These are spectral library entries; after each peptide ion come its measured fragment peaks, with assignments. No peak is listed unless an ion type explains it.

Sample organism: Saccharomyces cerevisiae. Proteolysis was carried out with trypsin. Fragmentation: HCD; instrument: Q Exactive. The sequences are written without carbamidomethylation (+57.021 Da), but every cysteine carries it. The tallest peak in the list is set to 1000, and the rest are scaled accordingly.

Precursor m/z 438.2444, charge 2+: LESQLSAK
84.044 (39) [imm(E-H2O)];
84.081 (73) [imm(K-NH3)];
86.096 (1000) [imm(L/I)];
101.071 (31) [imm(Q)];
102.055 (73) [imm(E)];
129.102 (106) [y1-H2O];
130.085 (39) [y1-NH3];
147.112 (88) [y1];
200.138 (10) [y2-H2O];
201.122 (11) [y2-NH3];
215.137 (314) [a2];
216.098 (75) [int(SQ)];
218.150 (36) [y2];
243.133 (103) [b2];
305.179 (93) [y3];
329.179 (26) [int(SQL)];
418.264 (52) [y4];
529.298 (11) [y5-NH3];
633.354 (182) [y6];
744.384 (19) [y7-H2O];
762.401 (37) [y7]
How sure: 99%

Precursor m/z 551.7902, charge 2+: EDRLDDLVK
84.045 (128) [imm(E-H2O)];
84.081 (604) [imm(K-NH3)];
86.097 (1000) [imm(L/I)];
102.055 (192) [a1];
112.087 (26) [imm(R-NH3)];
129.102 (540) [y1-H2O];
130.086 (488) [y1-NH3];
147.112 (736) [y1];
246.180 (138) [y2];
359.266 (36) [y3];
401.171 (30) [b3];
629.278 (51) [b5];
744.311 (454) [b6];
839.392 (40) [b7-H2O];
857.398 (310) [b7];
928.470 (55) [a8];
956.462 (100) [b8]
How sure: 95%